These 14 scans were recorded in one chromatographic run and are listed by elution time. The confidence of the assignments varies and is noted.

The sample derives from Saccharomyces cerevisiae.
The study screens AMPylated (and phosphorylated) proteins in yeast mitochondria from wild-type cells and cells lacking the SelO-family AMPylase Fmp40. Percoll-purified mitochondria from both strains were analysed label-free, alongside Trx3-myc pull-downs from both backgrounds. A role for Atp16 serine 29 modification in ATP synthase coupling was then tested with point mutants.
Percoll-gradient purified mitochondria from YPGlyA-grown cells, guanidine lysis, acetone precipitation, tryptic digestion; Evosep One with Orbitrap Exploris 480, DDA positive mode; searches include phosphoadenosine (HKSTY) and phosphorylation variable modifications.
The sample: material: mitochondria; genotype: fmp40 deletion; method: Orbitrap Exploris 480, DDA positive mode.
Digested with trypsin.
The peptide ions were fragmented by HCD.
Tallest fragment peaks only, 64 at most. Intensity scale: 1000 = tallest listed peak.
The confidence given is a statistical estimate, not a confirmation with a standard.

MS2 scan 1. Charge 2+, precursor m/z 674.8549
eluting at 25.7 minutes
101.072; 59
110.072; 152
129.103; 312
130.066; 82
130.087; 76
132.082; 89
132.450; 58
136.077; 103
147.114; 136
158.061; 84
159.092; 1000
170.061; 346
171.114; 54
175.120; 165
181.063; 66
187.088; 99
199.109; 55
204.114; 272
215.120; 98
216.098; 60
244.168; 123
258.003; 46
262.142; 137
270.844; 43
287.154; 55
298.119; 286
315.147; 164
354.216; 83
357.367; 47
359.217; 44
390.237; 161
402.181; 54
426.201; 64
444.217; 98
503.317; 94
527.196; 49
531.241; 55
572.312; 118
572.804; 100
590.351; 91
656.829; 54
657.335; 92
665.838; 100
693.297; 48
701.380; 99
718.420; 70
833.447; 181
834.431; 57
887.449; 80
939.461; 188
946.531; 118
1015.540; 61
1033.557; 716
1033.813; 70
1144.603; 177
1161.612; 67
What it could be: {"WQSLDQSIKDK at M+1": "almost certain, 99%"}
Modifications: none
Bond coverage: 10 of 10
Source protein: ARS-binding factor 2, mitochondrial (ABF2, Q02486)
Taxon: Saccharomyces cerevisiae
Order not fixed by the main ion series: none
Interpreted peaks:
101.072	immonium Q
129.103	y1-H2O
130.087	y1-NH3
147.114	y1
159.092	immonium W
216.098	internal QS
262.142	y2
287.154	a2
298.119	b2-NH3
315.147	b2
390.237	y3
402.181	b3
503.317	y4
572.312	y10-H2O++
572.804	y10-NH3++
590.351	y5
665.838	prec-NH3++
701.380	y6-NH3
718.420	y6
833.447	y7
946.531	y8
1015.540	y9-H2O
1033.557	y9
1144.603	y10-NH3
1161.612	y10

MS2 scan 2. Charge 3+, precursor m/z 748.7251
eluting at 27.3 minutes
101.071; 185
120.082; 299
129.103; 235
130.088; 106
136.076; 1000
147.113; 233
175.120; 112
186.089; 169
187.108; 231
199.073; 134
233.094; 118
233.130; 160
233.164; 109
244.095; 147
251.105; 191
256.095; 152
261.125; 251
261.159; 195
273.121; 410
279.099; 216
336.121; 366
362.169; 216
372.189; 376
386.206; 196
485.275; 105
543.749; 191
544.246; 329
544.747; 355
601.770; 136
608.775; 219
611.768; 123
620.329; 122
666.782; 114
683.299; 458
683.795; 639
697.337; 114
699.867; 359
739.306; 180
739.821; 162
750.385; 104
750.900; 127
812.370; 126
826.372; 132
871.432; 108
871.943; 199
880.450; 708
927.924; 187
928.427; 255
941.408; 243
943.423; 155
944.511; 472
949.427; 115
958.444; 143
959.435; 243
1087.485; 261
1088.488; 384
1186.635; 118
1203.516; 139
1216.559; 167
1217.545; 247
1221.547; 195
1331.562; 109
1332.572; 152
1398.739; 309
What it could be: {"VSGQIPYTPDNKPVQGSISEK": "highly likely, 90%"}
Modifications: none
Precursor error: +4.5 ppm
Bond coverage: 9 of 20
Source protein: Protein MMF1, mitochondrial (MMF1, P40185)
Taxon: Saccharomyces cerevisiae
Specificity: one end was not made by the enzyme
Order not fixed by the main ion series: V1-S2, G3-Q4, P6-Y7, P9-D10, N11-K12, P13-Q15, G16-E20
Interpreted peaks:
101.071	immonium Q
129.103	y1-H2O
130.088	y1-NH3
136.076	immonium Y
147.113	y1
187.108	b2
273.121	internal SGQ
372.189	b4
386.206	internal SGQI
485.275	b5
620.329	y6
699.867	y13++
750.385	y14++
871.432	y16-H2O++
871.943	y16-NH3++
880.450	y16++
944.511	y9
1186.635	y11
1398.739	y13

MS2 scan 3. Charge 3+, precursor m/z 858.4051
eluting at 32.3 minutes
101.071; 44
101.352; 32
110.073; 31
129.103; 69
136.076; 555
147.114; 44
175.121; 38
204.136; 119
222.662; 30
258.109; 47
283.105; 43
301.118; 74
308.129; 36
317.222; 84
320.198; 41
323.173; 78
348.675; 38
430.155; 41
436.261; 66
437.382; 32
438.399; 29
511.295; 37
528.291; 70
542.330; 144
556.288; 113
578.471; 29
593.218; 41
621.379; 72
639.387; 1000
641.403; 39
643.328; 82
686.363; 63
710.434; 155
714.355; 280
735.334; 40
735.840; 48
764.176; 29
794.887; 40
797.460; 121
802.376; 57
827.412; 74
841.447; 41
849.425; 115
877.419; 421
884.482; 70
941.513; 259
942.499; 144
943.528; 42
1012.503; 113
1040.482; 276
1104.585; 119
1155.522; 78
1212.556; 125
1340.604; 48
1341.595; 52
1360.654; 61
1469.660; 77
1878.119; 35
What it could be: {"REGNVSAYYN[Deamidated]GQEYGSSAPPQLGK": "highly likely, 90%"}
Modifications: deamidation on N10
Precursor error: +4.1 ppm
Bond coverage: 18 of 23
Source protein: Mitochondrial outer membrane protein OM45 (OM45, P16547)
Taxon: Saccharomyces cerevisiae
Order not fixed by the main ion series: R1-V5, P20-Q21
Interpreted peaks:
101.071	immonium Q
129.103	y1-H2O
136.076	immonium Y
147.114	y1
204.136	y2
258.109	internal QE
283.105	internal EGN-H2O
301.118	internal EGN
308.129	internal YGS
317.222	y3
320.198	y6++
323.173	internal PPQ
348.675	b7-H2O++
436.261	internal PPQL
528.291	a5
542.330	y5
556.288	b5
639.387	y6
643.328	b6
686.363	a7
710.434	y7
714.355	b7
735.334	b13++
735.840	b13++ iso1
797.460	y8
849.425	a8
877.419	b8
884.482	y9
941.513	y10
1040.482	b9
1104.585	y11
1155.522	b10
1212.556	b11
1340.604	b12
1469.660	b13

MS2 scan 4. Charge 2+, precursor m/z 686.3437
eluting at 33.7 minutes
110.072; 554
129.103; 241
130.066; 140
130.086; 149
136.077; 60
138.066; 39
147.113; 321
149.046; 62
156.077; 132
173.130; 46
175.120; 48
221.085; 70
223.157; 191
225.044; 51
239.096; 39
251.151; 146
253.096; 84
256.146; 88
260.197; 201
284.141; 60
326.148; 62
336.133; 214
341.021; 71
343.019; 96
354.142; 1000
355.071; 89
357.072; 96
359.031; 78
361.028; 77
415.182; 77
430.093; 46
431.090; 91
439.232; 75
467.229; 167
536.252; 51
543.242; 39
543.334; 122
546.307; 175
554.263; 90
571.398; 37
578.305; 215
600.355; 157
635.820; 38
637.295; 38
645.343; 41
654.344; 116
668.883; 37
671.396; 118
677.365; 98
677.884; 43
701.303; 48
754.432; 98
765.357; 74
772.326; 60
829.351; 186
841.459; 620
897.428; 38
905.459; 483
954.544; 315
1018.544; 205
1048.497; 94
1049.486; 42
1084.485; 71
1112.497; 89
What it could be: {"TDHISM[Oxidation]AGPWLK": "almost certain, 99%"}
Modifications: oxidation on M6
Precursor error: +5.5 ppm
Bond coverage: 10 of 11
Source protein: Aconitate hydratase, mitochondrial (ACO1, P19414)
Taxon: Saccharomyces cerevisiae
Specificity: one end was not made by the enzyme
Order not fixed by the main ion series: P9-W10
Interpreted peaks:
110.072	immonium H
129.103	y1-H2O
130.086	y1-NH3
147.113	y1
223.157	internal HI-CO
251.151	internal HI
253.096	internal DH
256.146	internal PW-CO
260.197	y2
284.141	internal PW
326.148	a3
336.133	b3-H2O
354.142	b3
415.182	b8++
439.232	a4
467.229	b4
536.252	b5-H2O
543.334	y4
546.307	y10-CH4SO++
554.263	b5
578.305	y10++
600.355	y5
635.820	y11++
637.295	b6-CH4SO
654.344	prec-CH4SO++
671.396	y6
701.303	b6
754.432	y7-CH4SO
765.357	b8-CH4SO
772.326	b7
829.351	b8
841.459	y8-CH4SO
905.459	y8
954.544	y9-CH4SO
1018.544	y9
1048.497	b10-CH4SO
1112.497	b10

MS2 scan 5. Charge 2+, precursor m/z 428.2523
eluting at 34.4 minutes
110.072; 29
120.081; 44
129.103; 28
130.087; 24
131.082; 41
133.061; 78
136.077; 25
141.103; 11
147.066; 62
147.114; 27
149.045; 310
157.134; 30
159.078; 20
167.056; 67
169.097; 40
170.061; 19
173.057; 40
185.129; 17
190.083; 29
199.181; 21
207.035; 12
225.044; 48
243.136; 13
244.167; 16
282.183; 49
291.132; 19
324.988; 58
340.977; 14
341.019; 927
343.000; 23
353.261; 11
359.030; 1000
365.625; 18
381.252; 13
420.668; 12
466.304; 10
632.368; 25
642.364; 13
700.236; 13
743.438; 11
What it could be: {"IAPALVTGN": "highly likely, 85%"}
Modifications: none
Precursor error: +4.5 ppm
Bond coverage: 6 of 8
Source protein: Potassium-activated aldehyde dehydrogenase, mitochondrial (ALD4, P46367)
Taxon: Saccharomyces cerevisiae
Specificity: one end was not made by the enzyme
Order not fixed by the main ion series: I1-A2, A4-L5
Interpreted peaks:
133.061	y1
157.134	a2
173.057	y2-NH3
185.129	b2
190.083	y2
282.183	b3
291.132	y3
466.304	b5

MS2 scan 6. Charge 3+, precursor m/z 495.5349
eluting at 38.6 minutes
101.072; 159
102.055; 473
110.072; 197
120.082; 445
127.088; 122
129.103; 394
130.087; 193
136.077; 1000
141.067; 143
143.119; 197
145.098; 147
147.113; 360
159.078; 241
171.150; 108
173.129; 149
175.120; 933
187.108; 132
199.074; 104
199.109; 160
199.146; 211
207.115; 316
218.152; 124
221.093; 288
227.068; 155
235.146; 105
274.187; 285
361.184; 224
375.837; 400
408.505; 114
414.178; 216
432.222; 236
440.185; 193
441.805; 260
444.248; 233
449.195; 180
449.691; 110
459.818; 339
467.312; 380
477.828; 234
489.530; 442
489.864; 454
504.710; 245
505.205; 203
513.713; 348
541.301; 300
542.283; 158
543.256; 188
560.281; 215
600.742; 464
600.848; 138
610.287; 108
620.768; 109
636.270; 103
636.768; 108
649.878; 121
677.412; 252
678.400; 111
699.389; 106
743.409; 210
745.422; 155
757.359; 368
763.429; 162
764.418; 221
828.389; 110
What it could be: {"EDDVEEAVQAADR + a calcium ion in place of two protons (+37.947 Da) (site open)": "highly likely, 90%"}
Source protein: Potassium-activated aldehyde dehydrogenase, mitochondrial (ALD4, P46367)
Taxon: Saccharomyces cerevisiae
Interpreted peaks:
101.072	immonium Q
102.055	a1
175.120	y1
227.068	b2-H2O
361.184	y3
375.837	y10+++
414.178	y11+++
432.222	y4
440.185	y8-H2O++
449.195	y8++
489.530	prec-H2O+++
489.864	prec-H2O+++ iso1
504.710	y9-H2O++
505.205	y9-NH3++
513.713	y9++
543.256	y5-NH3
560.281	y5
620.768	y11++

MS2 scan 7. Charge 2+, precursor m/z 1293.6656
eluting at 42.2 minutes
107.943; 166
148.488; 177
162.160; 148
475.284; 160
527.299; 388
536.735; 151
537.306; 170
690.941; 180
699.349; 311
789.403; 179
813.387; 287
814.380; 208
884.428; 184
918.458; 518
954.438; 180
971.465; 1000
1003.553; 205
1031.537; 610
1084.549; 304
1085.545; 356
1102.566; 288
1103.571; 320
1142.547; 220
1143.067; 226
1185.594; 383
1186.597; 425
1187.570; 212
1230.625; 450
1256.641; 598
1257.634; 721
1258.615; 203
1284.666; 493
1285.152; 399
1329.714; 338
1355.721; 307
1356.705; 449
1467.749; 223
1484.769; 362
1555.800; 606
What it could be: {"KEITTSEEIAQVATISANGDSHVGK at M+1": "almost certain, 99%"}
Modifications: none
Bond coverage: 13 of 24
Source protein: Heat shock protein 60, mitochondrial (HSP60, P19882)
Taxon: Saccharomyces cerevisiae
Order not fixed by the main ion series: K1-E7, G19-D20, S21-K25
Interpreted peaks:
527.299	y5
699.349	y7
789.403	b7
813.387	y8
884.428	y9
918.458	b8
954.438	y10-NH3
971.465	y10
1031.537	b9
1084.549	y11
1085.545	b10-NH3
1102.566	b10
1103.571	b10 iso1
1185.594	y12
1186.597	y12 iso1
1230.625	b11
1256.641	y13
1257.634	y13 iso1
1284.666	prec-NH3++
1329.714	b12
1355.721	y14
1484.769	b14-NH3

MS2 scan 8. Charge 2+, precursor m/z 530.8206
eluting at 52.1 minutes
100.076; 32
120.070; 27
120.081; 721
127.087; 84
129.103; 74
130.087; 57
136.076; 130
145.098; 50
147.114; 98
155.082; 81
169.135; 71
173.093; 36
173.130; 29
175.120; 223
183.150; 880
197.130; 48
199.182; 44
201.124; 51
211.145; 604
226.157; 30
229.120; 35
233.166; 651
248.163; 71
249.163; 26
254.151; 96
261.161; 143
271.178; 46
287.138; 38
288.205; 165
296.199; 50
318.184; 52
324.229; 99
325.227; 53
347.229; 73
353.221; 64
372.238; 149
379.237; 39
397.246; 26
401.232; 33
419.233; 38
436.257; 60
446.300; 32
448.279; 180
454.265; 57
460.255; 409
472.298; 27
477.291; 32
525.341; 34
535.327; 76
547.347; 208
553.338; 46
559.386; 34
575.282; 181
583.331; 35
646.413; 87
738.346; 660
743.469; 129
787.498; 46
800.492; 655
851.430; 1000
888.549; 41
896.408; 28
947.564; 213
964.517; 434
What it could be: {"IFGPVVTVTK": "highly likely, 90%"}
Modifications: none
Precursor error: -5.8 ppm
Bond coverage: 9 of 9
Source protein: Potassium-activated aldehyde dehydrogenase, mitochondrial (ALD4, P46367)
Taxon: Saccharomyces cerevisiae
Specificity: one end was not made by the enzyme
Order not fixed by the main ion series: none
Interpreted peaks:
120.081	immonium F
129.103	y1-H2O
130.087	y1-NH3
147.114	y1
233.166	a2
248.163	y2
254.151	internal GPV
261.161	b2
296.199	internal PVV
318.184	b3
347.229	y3
353.221	internal GPVV
372.238	y7++
397.246	internal PVVT
448.279	y4
547.347	y5
646.413	y6
743.469	y7
800.492	y8
947.564	y9

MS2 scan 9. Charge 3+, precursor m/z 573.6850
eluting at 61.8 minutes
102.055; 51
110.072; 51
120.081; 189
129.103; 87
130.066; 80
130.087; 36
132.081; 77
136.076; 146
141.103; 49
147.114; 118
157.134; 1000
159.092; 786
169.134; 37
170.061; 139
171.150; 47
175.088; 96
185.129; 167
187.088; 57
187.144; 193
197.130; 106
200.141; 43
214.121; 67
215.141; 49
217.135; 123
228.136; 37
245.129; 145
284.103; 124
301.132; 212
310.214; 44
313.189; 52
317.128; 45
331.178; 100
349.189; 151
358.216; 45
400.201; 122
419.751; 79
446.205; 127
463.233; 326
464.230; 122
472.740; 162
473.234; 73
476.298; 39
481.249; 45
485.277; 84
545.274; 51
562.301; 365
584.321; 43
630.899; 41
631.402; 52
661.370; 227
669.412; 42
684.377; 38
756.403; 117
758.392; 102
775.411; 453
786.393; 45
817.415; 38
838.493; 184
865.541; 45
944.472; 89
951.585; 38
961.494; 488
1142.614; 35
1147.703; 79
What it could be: {"TIPFLPVLPQKPGGVR": "more likely than not, 70%"}
Interpreted peaks:
120.081	immonium F
187.144	a2
197.130	b2-H2O
215.141	b2
419.751	y8++
476.298	y9++
485.277	y5
630.899	y12++
631.402	y12++ iso1
669.412	b6
838.493	y8
951.585	y9
1147.703	y11

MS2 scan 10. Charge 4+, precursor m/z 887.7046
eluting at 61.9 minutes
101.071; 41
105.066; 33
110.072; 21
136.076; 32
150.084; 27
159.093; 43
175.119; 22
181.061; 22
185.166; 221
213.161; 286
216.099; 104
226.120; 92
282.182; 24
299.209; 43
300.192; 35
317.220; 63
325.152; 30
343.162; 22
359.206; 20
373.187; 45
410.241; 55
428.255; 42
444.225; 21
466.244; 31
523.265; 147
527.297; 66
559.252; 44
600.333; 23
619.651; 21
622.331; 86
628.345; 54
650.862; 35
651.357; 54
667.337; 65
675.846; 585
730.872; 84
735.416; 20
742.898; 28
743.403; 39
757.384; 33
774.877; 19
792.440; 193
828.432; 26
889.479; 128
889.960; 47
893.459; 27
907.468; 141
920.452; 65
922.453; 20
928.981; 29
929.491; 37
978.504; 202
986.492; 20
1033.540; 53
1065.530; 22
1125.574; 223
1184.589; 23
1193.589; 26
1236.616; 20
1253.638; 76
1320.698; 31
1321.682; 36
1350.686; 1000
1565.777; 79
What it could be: {"HATRPPLPTLDTPSWN[Deamidated]ANSAVSSIIYETPAPSR": "about even, 40%"}
Interpreted peaks:
110.072	immonium H
136.076	immonium Y
159.093	immonium W
175.119	y1
359.206	y3
466.244	b4
527.297	y5
600.333	b11++
619.651	b17+++
628.345	y6
650.862	b12++
742.898	b14++
743.403	b14++ iso1
757.384	y7
893.459	b16++
920.452	y8
928.981	b17++
1033.540	y9
1320.698	y12

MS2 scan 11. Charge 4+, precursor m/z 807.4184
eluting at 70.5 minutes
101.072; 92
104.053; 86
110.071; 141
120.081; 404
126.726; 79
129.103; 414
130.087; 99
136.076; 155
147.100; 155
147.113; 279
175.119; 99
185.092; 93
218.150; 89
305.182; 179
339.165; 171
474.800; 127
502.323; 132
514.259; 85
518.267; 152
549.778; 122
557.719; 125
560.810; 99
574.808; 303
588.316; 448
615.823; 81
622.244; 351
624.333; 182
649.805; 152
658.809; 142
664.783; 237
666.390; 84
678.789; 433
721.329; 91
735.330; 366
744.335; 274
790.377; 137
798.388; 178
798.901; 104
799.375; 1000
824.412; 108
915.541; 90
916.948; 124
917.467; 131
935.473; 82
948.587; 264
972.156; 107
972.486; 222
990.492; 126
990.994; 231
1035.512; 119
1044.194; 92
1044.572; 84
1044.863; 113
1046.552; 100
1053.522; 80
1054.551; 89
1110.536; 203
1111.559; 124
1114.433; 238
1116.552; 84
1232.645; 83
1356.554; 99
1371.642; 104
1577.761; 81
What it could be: {"PSKPRPNEELVFGQTFTDHMLTIPWSAK": "highly likely, 90%"}
Modifications: none
Precursor error: +5.1 ppm
Bond coverage: 13 of 27
Source protein: Branched-chain-amino-acid aminotransferase, mitochondrial (BAT1, P38891)
Taxon: Saccharomyces cerevisiae
Specificity: one end was not made by the enzyme
Order not fixed by the main ion series: P1-S2, P4-E9, G13-Q14, T15-H19, L21-I23, P24-W25
Interpreted peaks:
101.072	immonium Q
104.053	immonium M
110.071	immonium H
120.081	immonium F
129.103	y1-H2O
130.087	y1-NH3
147.113	y1
185.092	b2
218.150	y2
305.182	y3
518.267	b9++
574.808	b10++
588.316	y5
615.823	b11-NH3++
624.333	b11++
824.412	y14++
915.541	y8
916.948	y16++
972.156	y25+++
972.486	y25+++ iso1
990.492	y17++
990.994	y17++ iso1
1035.512	b9
1046.552	y9

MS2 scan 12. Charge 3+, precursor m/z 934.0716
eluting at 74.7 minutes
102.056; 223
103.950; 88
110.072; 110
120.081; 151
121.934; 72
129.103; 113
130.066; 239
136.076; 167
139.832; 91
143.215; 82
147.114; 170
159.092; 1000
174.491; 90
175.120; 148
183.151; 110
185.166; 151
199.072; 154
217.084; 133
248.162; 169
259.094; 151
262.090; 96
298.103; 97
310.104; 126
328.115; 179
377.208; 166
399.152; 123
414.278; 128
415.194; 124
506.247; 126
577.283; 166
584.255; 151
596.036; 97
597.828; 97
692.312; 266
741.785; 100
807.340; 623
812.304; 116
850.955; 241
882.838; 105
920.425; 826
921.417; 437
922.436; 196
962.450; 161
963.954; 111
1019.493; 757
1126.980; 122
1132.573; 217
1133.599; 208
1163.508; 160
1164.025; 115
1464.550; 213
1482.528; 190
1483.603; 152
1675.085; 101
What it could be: {"ESEEGESEPIEEDWLVLDDAEETK with a sodium ion in place of a proton (+21.982 Da); the site is not settled": "highly likely, 90%"}
Source protein: ATP synthase subunit H, mitochondrial (ATP14, Q12349)
Taxon: Saccharomyces cerevisiae
Interpreted peaks:
102.056	a1
129.103	y1-H2O
147.114	y1
159.092	immonium W
199.072	b2-H2O
217.084	b2
248.162	y2
259.094	internal EE
328.115	b3-H2O
377.208	y3
506.247	y4
577.283	y5
692.312	y6
807.340	y7
920.425	y8
962.450	y16++
1019.493	y9
1132.573	y10
1163.508	y20++
1464.550	b13-H2O
1482.528	b13

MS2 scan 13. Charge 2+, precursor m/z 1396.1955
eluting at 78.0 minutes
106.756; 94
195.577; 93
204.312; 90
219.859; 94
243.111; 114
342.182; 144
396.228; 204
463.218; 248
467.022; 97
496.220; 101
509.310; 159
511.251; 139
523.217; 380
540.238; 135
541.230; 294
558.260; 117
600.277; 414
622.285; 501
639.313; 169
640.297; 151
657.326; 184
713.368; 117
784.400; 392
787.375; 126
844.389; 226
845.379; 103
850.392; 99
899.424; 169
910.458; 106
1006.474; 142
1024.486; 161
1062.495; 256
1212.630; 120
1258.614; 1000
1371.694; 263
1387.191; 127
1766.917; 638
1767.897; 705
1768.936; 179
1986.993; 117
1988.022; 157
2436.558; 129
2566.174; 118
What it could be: {"QNVDTVFGYPGGAILPVYDAIHNSDK at M+1": "almost certain, 99%"}
Modifications: none
Bond coverage: 14 of 25
Source protein: Acetolactate synthase catalytic subunit, mitochondrial (ILV2, P07342)
Taxon: Saccharomyces cerevisiae
Order not fixed by the main ion series: Q1-N2, D4-T5, G8-Y9, P10-I14, P16-V17, N23-K26
Interpreted peaks:
243.111	b2
342.182	b3
396.228	internal PGGAI
463.218	y4
509.310	internal PGGAIL
540.238	b5-H2O
541.230	b5-NH3
558.260	b5
600.277	y5
639.313	b6-H2O
640.297	b6-NH3
657.326	b6
713.368	y6
784.400	y7
787.375	b7-NH3
844.389	b8-NH3
899.424	y8
1006.474	b9-H2O
1024.486	b9
1062.495	y9
1258.614	y11
1371.694	y12
1387.191	prec-NH3++
1766.917	y17
1986.993	y19

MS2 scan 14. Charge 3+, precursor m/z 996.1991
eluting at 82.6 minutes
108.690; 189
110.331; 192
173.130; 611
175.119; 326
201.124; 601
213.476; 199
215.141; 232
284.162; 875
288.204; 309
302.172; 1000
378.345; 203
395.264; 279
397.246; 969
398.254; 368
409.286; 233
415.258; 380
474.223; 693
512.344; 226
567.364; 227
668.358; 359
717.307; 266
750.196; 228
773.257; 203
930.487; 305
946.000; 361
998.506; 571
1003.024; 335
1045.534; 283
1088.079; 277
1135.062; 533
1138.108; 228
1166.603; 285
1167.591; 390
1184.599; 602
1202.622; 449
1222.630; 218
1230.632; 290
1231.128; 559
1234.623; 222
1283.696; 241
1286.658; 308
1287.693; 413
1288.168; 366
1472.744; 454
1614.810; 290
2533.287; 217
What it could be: {"SITLLGAGTGINPLYQLAHHIVENPN[Deamidated]DK": "about even, 45%"}
Interpreted peaks:
173.130	a2
201.124	b2
284.162	b3-H2O
302.172	b3
397.246	b4-H2O
415.258	b4
474.223	y4
717.307	y6
1286.658	y24++